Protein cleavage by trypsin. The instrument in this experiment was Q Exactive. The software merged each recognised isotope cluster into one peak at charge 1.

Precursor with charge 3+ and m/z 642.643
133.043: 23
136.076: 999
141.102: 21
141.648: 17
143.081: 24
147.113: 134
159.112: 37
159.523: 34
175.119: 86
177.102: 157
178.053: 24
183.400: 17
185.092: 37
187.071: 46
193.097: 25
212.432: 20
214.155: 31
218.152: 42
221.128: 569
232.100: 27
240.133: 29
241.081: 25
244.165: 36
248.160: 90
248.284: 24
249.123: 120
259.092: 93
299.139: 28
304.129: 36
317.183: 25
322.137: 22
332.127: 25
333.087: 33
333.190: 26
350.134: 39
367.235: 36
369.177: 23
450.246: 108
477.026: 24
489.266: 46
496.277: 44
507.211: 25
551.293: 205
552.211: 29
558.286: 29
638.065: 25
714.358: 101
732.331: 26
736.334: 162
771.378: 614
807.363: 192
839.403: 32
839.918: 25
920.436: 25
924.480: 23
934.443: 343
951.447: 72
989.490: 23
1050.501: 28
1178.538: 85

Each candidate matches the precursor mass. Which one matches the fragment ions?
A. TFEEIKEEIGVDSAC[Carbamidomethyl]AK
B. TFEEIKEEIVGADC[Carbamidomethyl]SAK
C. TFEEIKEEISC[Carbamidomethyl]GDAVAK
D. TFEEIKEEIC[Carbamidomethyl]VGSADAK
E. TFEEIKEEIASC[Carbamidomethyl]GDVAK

TFEEIKEEIASC[Carbamidomethyl]GDVAK, choice E. Matching the b and y ions to the spectrum gives 8 for A, 8 for B, 9 for C, 8 for D and 11 for E.

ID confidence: near certain, 99%
Peak annotations: 147.113 (y1), 218.152 (y2), 159.112 (y3++), 489.266 (y5), 736.334 (y7), 807.363 (y8), 920.436 (y9), 1178.538 (y11), 839.403 (y15++), 249.123 (b2), 507.211 (b4), 221.128 (a2), 333.087 (internal-C[Carbamidomethyl]GD), 133.043 (imm(C(cam)))